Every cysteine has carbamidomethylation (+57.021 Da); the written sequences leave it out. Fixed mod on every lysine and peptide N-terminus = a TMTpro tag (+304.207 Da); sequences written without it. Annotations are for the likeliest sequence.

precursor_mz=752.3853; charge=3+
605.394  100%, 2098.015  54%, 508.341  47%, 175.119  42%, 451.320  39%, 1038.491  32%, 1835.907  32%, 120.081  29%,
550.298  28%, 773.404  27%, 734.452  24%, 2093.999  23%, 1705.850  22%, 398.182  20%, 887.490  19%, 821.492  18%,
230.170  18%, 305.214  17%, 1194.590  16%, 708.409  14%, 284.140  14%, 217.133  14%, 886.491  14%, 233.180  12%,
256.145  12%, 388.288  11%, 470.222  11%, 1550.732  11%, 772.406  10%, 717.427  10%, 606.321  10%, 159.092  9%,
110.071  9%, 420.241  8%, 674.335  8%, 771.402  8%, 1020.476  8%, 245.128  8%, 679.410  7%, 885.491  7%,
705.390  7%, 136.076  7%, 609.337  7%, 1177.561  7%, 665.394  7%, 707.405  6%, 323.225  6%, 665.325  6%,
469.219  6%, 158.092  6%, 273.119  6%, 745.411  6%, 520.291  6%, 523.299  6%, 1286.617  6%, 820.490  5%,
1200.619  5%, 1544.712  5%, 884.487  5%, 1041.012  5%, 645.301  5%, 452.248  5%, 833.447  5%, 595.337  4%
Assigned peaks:
- 175.119: y1 +R
- 550.298: y4 +FID
- 665.325: y5 +D
- 1038.491: y8 +PFE
- 1194.590: y9 +R
- 1835.907: y14
- 420.241: b1 +D
- 606.321: b2 +W
- 705.390: b3 +V
- 833.447: b4 +Q
- 609.337: b7 2+ +LDR
- 1705.850: b11
- 1041.012: b14 2+ +FID
- 158.092: y1-NH3
- 273.119: y2-NH3
- 1020.476: y8-H2O
- 1177.561: y9-NH3
- 120.081: Imm-F
- 159.092: Imm-W
- 305.214: whole tag
Peptide call: DWVQLDRPFEDFIDR
Assignment confidence: confident, 99%
Not ruled out: none
Modifications: only the fixed ones
Calculated monoisotopic mass: 2254.1343 Da
Share of listed intensity explained: 31%
Backbone bonds with an ion: 9 of 14
From protein: Phospholipase D2 (Pld2, P70498)
Observed mass: 2254.134 Da
Stretches of unproven order: L5-D6, P8-E10, F12-D14

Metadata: The specimen is from Rattus norvegicus. The sample: material: hippocampus; time: young adult (8 weeks old at start); tmt mix: ethanol gavage and water gavage rats; fraction: 21. The sample was digested using trypsin. Instrument: Q Exactive HF.